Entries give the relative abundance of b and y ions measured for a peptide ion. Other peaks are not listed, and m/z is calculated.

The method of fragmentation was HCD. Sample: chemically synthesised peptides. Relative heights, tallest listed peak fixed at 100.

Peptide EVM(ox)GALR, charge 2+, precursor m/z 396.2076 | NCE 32
175.119 43 y1
229.118 6 b2
282.152 7 y5++
288.203 27 y2
331.686 3 y6++
359.240 12 y3
416.262 100 y4
563.297 32 y5

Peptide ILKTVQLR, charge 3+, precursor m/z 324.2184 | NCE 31
175.119 17 y1
288.203 10 y2
372.740 15 y6++
416.262 15 y3
429.282 3 y7++
515.330 23 y4
616.378 100 y5
744.473 9 y6

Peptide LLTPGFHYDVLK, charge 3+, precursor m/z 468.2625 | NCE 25
147.113 8 y1
227.175 21 b2
260.197 3 y2
328.223 4 b3
359.265 5 y3
387.711 2 y6++
461.245 2 y7++
474.292 2 y4
489.756 11 y8++
538.282 82 y9++
588.806 100 y10++
637.356 5 y5
645.348 6 y11++
774.414 5 y6
921.483 1 y7
978.504 4 y8
1075.557 4 y9

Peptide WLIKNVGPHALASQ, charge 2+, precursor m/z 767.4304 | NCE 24
147.076 52 y1
234.108 8 y2
300.171 47 b2
413.255 14 b3
418.230 7 y4
489.267 7 y5
523.301 12 b9++
558.819 47 b10++
615.361 68 b11++
617.849 28 y12++
650.880 100 b12++
655.393 12 b5
674.391 6 y13++
694.396 49 b13++
723.378 13 y7
754.461 24 b6
780.400 21 y8
811.482 9 b7
879.468 9 y9
993.511 20 y10
1045.594 8 b9
1116.631 12 b10
1121.606 26 y11
1234.690 14 y12

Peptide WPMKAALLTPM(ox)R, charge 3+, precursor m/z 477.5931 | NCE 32
175.119 25 y1
210.107 23 y3++
260.631 8 y4++
284.139 3 b2
322.154 6 y2
343.178 1 b6++
415.180 3 b3
419.207 100 y3
456.262 65 b8++
508.800 16 y9++
520.255 72 y4
574.320 4 y10++
614.312 4 b5
622.846 14 y11++
633.339 44 y5
685.349 9 b6
746.423 14 y6
798.433 14 b7
817.460 17 y7
888.497 17 y8
911.517 8 b8
1016.592 6 y9

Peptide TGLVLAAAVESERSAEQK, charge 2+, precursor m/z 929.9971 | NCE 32
147.113 11 y1
159.076 11 b2
272.160 100 b3
275.171 12 y2
371.229 48 b4
475.251 4 y4
484.313 16 b5
555.350 15 b6
562.283 4 y5
617.307 4 y11++
626.387 14 b7
652.826 9 y12++
688.344 13 y13++
697.424 13 b8
718.384 12 y6
744.886 29 y14++
794.420 16 y15++
796.493 6 b9
847.427 6 y7
850.963 5 y16++
925.535 3 b10
934.459 30 y8
1063.501 49 y9
1162.570 54 y10
1233.607 73 y11
1297.711 3 b13
1304.644 100 y12
1375.681 99 y13
1455.780 6 b15
1488.765 60 y14
1584.823 15 b16
1587.834 8 y15
1712.881 5 b17

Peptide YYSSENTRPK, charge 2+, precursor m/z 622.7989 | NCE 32
244.166 7 y2
327.134 20 b2
400.267 3 y3
414.166 5 b3
416.220 4 y7++
459.736 17 y8++
501.314 4 y4
541.267 15 y9++
615.357 14 y5
744.400 10 y6
831.432 24 y7
918.464 100 y8
1001.432 4 b8
1081.527 11 y9

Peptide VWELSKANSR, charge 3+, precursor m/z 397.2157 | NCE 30
175.119 34 y1
262.151 9 y2
286.155 21 b2
288.167 19 y5++
331.683 48 y6++
376.194 25 y3
388.225 54 y7++
415.198 2 b3
447.231 100 y4
452.746 63 y8++
545.786 49 y9++
575.326 34 y5
662.358 94 y6
775.442 45 y7
904.485 13 y8